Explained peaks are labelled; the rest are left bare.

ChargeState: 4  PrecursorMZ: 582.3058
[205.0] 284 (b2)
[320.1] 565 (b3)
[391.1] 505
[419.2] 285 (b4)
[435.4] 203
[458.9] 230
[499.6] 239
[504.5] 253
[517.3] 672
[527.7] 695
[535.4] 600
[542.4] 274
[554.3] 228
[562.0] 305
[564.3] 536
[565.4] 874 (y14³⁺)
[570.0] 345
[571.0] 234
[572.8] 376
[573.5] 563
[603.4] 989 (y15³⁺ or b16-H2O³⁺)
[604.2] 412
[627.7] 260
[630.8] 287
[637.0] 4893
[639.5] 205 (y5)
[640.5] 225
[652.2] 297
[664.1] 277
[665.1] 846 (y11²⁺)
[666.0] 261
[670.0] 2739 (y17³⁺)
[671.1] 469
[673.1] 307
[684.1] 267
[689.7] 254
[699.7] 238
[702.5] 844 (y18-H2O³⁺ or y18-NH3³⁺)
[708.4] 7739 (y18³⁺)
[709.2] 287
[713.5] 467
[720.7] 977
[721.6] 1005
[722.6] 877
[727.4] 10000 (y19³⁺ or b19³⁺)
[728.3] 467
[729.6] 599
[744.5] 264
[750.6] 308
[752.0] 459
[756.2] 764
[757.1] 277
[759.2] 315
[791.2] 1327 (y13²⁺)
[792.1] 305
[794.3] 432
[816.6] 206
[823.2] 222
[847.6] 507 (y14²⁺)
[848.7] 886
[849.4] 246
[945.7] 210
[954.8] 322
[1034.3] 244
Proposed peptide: FGDVTLLHN[Deamidated]GIIENYHELIK (60%); FGDVTLLHNGIIEN[Deamidated]YHELIK (30%)
These differ only in where the modification sits.
From protein: Glutamine--fructose-6-phosphate aminotransferase [isomerizing] (SAMN02745229_01446, A0A1M5YFY5)

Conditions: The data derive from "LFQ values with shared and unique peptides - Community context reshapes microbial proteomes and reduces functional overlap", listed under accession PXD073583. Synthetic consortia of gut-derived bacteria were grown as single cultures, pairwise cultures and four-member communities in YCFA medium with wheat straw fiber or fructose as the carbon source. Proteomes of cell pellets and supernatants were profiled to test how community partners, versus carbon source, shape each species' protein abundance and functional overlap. Conditions of this sample: medium: YCFA medium. Proteins were subjected to digestion with trypsin. How were the ions fragmented? By CID. Expect fragment mass errors of up to 0.5 m/z.